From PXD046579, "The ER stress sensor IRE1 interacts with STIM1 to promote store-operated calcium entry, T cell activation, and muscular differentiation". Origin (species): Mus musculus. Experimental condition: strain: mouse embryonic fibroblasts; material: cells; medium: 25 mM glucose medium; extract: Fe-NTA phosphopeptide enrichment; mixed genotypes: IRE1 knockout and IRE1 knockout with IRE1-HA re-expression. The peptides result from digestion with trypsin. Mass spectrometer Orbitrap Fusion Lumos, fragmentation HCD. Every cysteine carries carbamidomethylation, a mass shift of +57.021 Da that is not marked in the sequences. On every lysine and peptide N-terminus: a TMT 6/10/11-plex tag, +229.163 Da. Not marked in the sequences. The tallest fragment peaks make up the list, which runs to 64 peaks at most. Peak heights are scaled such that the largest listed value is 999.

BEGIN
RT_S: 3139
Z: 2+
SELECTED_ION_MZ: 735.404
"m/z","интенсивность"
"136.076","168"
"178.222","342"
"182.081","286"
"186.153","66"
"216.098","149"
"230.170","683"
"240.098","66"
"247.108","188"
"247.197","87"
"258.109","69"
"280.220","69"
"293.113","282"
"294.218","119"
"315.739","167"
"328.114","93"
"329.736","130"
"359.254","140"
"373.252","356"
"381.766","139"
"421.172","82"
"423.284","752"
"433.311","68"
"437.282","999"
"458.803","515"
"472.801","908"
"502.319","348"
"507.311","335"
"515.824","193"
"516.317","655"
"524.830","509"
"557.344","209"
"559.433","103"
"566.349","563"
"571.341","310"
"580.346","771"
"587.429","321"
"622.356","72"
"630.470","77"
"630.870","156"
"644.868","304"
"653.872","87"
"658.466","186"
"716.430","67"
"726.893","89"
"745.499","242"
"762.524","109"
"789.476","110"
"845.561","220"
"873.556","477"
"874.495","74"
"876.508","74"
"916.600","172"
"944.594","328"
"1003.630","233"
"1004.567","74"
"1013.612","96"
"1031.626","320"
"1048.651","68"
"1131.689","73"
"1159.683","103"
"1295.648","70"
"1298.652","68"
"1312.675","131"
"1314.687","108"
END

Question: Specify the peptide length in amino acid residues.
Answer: Peptide length = 9 residues.

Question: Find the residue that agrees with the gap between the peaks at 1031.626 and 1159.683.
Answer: The gap comes to 128.057. The residue that fits is glutamine (Q), residue mass 128.059.

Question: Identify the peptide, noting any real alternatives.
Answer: KASQASQEY (99%)

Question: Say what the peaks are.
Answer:
mz,ion
182.081,y1
587.429,b1
658.466,b2
745.499,b3
873.556,b4
437.282,b4^2
944.594,b5
472.801,b5^2
1031.626,b6
516.317,b6^2
1159.683,b7
580.346,b7^2
644.868,b8^2
293.113,y2-H2O
421.172,y3-H2O
1013.612,b6-H2O
507.311,b6-H2O^2
571.341,b7-H2O^2
559.433,a1
630.470,a2
845.561,a4
916.600,a5
1003.630,a6
1131.689,a7
726.893,p-NH3^2
216.098,int SQ
240.098,int QE-H2O
258.109,int QE
136.076,immonium Y
230.170,whole tag

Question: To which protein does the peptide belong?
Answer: Histone H2AX (H2ax, P27661), residues 135 to 143.